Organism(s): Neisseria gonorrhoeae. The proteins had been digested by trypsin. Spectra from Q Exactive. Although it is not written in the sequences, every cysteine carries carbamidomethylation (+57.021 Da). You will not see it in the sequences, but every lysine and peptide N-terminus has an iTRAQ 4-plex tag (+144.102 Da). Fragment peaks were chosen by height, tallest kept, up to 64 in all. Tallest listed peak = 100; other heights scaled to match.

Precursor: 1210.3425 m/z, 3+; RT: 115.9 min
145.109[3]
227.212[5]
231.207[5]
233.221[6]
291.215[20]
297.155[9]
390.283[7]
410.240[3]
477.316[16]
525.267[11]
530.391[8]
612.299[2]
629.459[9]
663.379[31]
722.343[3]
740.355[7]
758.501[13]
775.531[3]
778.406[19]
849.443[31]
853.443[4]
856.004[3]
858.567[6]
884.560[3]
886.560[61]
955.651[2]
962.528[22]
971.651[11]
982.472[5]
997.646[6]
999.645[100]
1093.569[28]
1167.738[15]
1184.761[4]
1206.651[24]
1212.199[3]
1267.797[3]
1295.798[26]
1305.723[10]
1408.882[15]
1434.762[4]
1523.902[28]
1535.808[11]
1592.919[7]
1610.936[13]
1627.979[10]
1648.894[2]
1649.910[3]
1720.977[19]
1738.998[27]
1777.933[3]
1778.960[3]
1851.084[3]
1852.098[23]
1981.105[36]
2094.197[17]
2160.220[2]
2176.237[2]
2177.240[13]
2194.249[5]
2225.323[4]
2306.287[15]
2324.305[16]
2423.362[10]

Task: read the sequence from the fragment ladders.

The 3+ precursor at m/z 1210.3425 corresponds to a neutral mass of 3628.006 Da.

For the y series, read from the C-terminus and start from water plus a proton (19.018):
y1 291.215: +272.197 = K(+144.10)
y2 390.283: +99.068 = V
y3 477.316: +87.033 = S
y ion 663.379: +186.063 = a gap, perhaps W, or A + D, or E + G
y ion 778.406: +115.027 = D
y ion 849.443: +71.037 = A
y ion 962.528: +113.085 = L/I
y ion 1093.569: +131.041 = M
y ion 1206.651: +113.082 = L/I
y ion 1305.723: +99.072 = V
y ion 1434.762: +129.039 = E
y ion 1535.808: +101.046 = T
y ion 1648.894: +113.086 = L/I
y ion 1777.933: +129.039 = E
From: last y ion; to: whole peptide (MH+); difference: 1851.08 = a gap, not read here

In the b series, reading runs from the N-terminus and begins at a proton (1.007):
b2 530.391: +529.384 = a gap, perhaps K(+144.10) + L/I, after taking off the terminal +144.10
b3 629.459: +99.068 = V
b4 758.501: +129.042 = E
b5 886.560: +128.059 = Q
b6 999.645: +113.085 = L/I
b8 1167.738: +168.093 = a gap, perhaps A + P
b9 1295.798: +128.060 = Q
b10 1408.882: +113.084 = L/I
b11 1523.902: +115.020 = D
b12 1610.936: +87.034 = S
b13 1738.998: +128.062 = Q
b ion 2094.197: +355.199 = a gap, not read here
b ion 2324.305: +230.108 = a gap, perhaps E + T, or M + V
b ion 2423.362: +99.057 = V

Across the two ladders, b 1738.998 to the complement of y 1777.933: 113.09 = L/I

Result: [gap 529.384]VEQL[gap 168.093]QLDSQLELTEVLMLAD[gap 186.063]SVK, incomplete where a mass is shown. I and L are not distinguished.

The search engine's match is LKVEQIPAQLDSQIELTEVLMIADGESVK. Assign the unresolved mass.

- [+144.1021]-LK[+144.1021]: calculated 529.383, observed 529.384
- PA: calculated 168.090, observed 168.093
- GE: calculated 186.064, observed 186.063
Total: 3628.001 Da calculated, 3628.006 Da from the precursor.

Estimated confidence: almost certain, 99%
Fragment annotation: y1 = 291.215, y2 = 390.283, y3 = 477.316, y5 = 663.379, y6 = 778.406, y7 = 849.443, y8 = 962.528, y9 = 1093.569, y10 = 1206.651, y11 = 1305.723, y12 = 1434.762, y13 = 1535.808, y14 = 1648.894, y15 = 1777.933, b2 = 530.391, b3 = 629.459, b4 = 758.501, b5 = 886.560, b6 = 999.645, b8 = 1167.738, b9 = 1295.798, b10 = 1408.882, b11 = 1523.902, b12 = 1610.936, b13 = 1738.998, b15 = 1981.105, b16 = 2094.197, b18 = 2324.305, b19 = 2423.362, b12-H2O = 1592.919, b13-H2O = 1720.977, b17-H2O = 2177.240, b18-H2O = 2306.287, a5 = 858.567, a6 = 971.651, a9 = 1267.797, int(PAQ) = 297.155, int(QIPA) = 410.240, int(PAQLD) = 525.267, int(PAQLDS) = 612.299, cleaved tag = 145.109, y14 isotope = 1649.910